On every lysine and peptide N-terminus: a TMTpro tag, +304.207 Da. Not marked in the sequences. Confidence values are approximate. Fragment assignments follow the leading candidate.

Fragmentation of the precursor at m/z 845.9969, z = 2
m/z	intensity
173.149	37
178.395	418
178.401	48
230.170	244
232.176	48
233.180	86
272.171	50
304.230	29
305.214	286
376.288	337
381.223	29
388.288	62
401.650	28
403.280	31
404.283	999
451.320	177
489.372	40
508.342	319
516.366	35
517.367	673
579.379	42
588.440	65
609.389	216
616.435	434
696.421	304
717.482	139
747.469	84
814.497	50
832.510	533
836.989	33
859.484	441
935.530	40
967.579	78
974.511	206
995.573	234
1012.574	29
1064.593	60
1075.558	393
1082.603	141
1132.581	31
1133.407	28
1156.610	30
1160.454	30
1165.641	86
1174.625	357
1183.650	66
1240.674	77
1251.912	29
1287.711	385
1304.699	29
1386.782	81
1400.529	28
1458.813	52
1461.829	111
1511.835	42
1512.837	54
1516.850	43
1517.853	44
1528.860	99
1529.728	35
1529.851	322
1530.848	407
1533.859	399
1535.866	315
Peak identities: cleaved tag (305.214); a1 (376.288); b1 (404.283); y1 (451.320); a2 (489.372); y2 (508.342); b2 (517.367); a3 (588.440); y3 (609.389); b3 (616.435); y4 (696.421); b4 (717.482); b5-18 (814.497); b5 (832.510); p-18^2+ (836.989); y5 (859.484); a6 (967.579); y6 (974.511); b6 (995.573); b7-18 (1064.593); y7 (1075.558); b7 (1082.603); y8-18 (1156.610); b8-18 (1165.641); y8 (1174.625); b8 (1183.650); b9 (1240.674); y9 (1287.711)
Candidate sequences:
1. VIVTDYSTGK (confidence 99%)
PTMs: only the fixed ones
Chemical formula: C64[13C]14H129N13[15N]4O23
Error: -0.3 ppm
Intensity explained: 67%
Bonds covered: 9 of 9

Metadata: Biological source: Saccharomyces cerevisiae. Recorded for this sample: strain: W303; material: cells; genotype: wild type; medium: YEPD (yeast extract, peptone, glucose); method: TMT isobaric labelling. Protein digestion was performed with trypsin. MS2 fragmentation method: HCD.